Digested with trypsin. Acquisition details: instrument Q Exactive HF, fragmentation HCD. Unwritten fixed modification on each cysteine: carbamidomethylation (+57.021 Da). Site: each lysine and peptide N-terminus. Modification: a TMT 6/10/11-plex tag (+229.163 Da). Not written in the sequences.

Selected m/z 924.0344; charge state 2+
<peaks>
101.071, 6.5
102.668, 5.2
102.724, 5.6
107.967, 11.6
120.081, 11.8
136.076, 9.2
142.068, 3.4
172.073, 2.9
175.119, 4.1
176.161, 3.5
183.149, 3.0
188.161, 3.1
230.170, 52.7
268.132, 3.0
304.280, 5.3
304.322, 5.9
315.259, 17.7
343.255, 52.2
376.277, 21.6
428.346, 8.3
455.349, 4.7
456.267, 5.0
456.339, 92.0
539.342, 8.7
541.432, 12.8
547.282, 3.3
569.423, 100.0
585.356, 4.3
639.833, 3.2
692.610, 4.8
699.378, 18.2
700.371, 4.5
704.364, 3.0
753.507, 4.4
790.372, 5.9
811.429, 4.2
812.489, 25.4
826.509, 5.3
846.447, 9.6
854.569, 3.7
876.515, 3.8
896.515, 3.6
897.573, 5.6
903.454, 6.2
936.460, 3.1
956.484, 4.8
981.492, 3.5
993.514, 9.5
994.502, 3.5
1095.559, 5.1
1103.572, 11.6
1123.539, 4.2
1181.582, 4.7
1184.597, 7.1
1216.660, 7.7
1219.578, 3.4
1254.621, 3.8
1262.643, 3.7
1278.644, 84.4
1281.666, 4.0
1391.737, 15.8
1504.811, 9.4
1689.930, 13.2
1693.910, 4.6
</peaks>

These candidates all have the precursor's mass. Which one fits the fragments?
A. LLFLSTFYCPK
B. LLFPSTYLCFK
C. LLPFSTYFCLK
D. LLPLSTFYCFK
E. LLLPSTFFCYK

E; LLLPSTFFCYK.

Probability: 99%
Peak annotations: 376.28 [y1], 539.34 [y2], 699.38 [y3], 846.45 [y4], 993.51 [y5], 1181.58 [y7], 1278.64 [y8], 639.83 [y8++], 1391.74 [y9], 1504.81 [y10], 343.26 [b1], 456.34 [b2], 569.42 [b3], 753.51 [b5], 854.57 [b6], 315.26 [a1], 428.35 [a2], 541.43 [a3], 120.08 [immonium F], 136.08 [immonium Y], 230.17 [tag ion]